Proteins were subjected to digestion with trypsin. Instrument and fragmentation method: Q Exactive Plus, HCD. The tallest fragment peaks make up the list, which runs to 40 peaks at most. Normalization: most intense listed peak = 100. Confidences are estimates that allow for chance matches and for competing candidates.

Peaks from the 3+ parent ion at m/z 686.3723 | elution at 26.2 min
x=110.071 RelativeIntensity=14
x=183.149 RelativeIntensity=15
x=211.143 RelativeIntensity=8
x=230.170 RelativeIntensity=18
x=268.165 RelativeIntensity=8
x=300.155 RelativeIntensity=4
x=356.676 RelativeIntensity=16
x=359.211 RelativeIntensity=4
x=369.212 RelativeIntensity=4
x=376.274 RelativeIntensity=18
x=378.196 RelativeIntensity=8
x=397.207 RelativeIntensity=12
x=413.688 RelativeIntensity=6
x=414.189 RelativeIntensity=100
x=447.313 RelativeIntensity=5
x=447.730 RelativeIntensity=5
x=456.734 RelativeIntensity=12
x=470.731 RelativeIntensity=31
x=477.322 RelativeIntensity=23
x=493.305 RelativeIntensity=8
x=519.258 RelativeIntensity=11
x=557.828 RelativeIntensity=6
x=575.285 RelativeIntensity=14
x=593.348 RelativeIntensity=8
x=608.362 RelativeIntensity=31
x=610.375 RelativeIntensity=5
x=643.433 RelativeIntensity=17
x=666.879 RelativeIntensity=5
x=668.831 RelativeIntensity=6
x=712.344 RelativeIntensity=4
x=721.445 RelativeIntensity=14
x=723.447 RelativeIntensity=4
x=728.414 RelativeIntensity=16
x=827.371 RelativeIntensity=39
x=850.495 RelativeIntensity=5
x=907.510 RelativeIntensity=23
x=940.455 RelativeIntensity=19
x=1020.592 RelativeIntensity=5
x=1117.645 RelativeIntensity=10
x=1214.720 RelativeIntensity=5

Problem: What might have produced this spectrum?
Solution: [TMT6plex]-ESEHDLPLGEIMTK[TMT6plex]
Assignment confidence: secure, 99%

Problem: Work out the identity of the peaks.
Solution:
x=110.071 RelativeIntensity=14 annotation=imm. H
x=183.149 RelativeIntensity=15 annotation=internal LP-CO
x=211.143 RelativeIntensity=8 annotation=internal LP
x=230.170 RelativeIntensity=18 annotation=cleaved tag
x=268.165 RelativeIntensity=8 annotation=internal PLG
x=300.155 RelativeIntensity=4 annotation=internal LGE
x=356.676 RelativeIntensity=16 annotation=b4(2+)
x=359.211 RelativeIntensity=4 annotation=b1
x=369.212 RelativeIntensity=4 annotation=unassigned
x=376.274 RelativeIntensity=18 annotation=y1
x=378.196 RelativeIntensity=8 annotation=unassigned
x=397.207 RelativeIntensity=12 annotation=internal PLGE
x=413.688 RelativeIntensity=6 annotation=unassigned
x=414.189 RelativeIntensity=100 annotation=b5(2+)
x=447.313 RelativeIntensity=5 annotation=unassigned
x=447.730 RelativeIntensity=5 annotation=unassigned
x=456.734 RelativeIntensity=12 annotation=unassigned
x=470.731 RelativeIntensity=31 annotation=b6(2+)
x=477.322 RelativeIntensity=23 annotation=y2
x=493.305 RelativeIntensity=8 annotation=unassigned
x=519.258 RelativeIntensity=11 annotation=b7(2+)
x=557.828 RelativeIntensity=6 annotation=unassigned
x=575.285 RelativeIntensity=14 annotation=b3
x=593.348 RelativeIntensity=8 annotation=unassigned
x=608.362 RelativeIntensity=31 annotation=y3
x=610.375 RelativeIntensity=5 annotation=unassigned
x=643.433 RelativeIntensity=17 annotation=unassigned
x=666.879 RelativeIntensity=5 annotation=unassigned
x=668.831 RelativeIntensity=6 annotation=b10(2+)
x=712.344 RelativeIntensity=4 annotation=b4
x=721.445 RelativeIntensity=14 annotation=y4
x=723.447 RelativeIntensity=4 annotation=unassigned
x=728.414 RelativeIntensity=16 annotation=unassigned
x=827.371 RelativeIntensity=39 annotation=b5
x=850.495 RelativeIntensity=5 annotation=y5
x=907.510 RelativeIntensity=23 annotation=y6
x=940.455 RelativeIntensity=19 annotation=b6
x=1020.592 RelativeIntensity=5 annotation=y7
x=1117.645 RelativeIntensity=10 annotation=y8
x=1214.720 RelativeIntensity=5 annotation=unassigned

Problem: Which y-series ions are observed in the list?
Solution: y1, y2, y3, y4, y5, y6, y7 and y8.

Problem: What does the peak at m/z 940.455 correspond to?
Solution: m/z 940.455: b6, the first 6 residues (ESEHDL), charge 1+.

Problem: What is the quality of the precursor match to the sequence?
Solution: Theoretical m/z = 686.3712, thus error = +1.7 ppm.

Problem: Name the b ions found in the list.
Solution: b1, b3, b4, b5, b6, b7 and b10.